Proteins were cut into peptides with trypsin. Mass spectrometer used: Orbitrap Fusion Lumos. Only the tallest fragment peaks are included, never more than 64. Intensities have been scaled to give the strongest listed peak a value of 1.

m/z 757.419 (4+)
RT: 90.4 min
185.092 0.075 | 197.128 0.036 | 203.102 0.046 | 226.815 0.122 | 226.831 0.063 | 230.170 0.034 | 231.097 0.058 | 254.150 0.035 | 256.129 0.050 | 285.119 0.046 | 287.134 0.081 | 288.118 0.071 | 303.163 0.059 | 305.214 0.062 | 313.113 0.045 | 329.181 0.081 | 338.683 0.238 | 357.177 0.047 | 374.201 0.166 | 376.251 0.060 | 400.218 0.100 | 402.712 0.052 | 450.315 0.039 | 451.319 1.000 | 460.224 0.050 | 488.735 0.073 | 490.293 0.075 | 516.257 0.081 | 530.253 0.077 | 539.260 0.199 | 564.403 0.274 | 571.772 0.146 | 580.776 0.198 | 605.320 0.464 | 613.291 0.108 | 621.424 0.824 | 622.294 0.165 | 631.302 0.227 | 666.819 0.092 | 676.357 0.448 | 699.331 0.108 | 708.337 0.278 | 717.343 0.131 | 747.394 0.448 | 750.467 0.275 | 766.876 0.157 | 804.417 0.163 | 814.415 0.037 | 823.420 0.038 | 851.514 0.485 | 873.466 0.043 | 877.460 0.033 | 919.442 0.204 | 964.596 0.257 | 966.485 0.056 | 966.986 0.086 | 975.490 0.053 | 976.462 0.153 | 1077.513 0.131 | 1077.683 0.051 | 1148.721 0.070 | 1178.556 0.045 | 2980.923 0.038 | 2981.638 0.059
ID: [TMTpro]-ANDAAGDGTTTATVLAQSIITEGLK[TMTpro] - high, 99%
Mods: a TMTpro tag on the N-terminus and a TMTpro tag on K25; Formula: C117[13C]14H222N30[15N]4O46; Theoretical neutral mass: 3025.6429 Da; Intensity explained: 62%; Bond coverage: 17 of 24; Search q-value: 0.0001
What each peak is:
y1 +K[TMTpro]: 451.319
y2 +L: 564.403
y3 +G: 621.424
y4 +E: 750.467
y5 +T: 851.514
y6 +I: 964.596
y7 +I: 1077.683
b1 +[TMTpro]-A: 376.251
b2 +N: 490.293
b3 +D: 605.320
b4 +A: 676.357
b5 +A: 747.394
b6 +G: 804.417
b7 +D: 919.442
b8 +G: 976.462
b9 +T: 1077.513
b10 +T: 1178.556
internal TT-H2O: 185.092
internal TT: 203.102
internal TE: 231.097
internal AQS: 287.134
internal TEG: 288.118
internal QSI: 329.181
internal LAQS: 400.218
tag ion: 305.214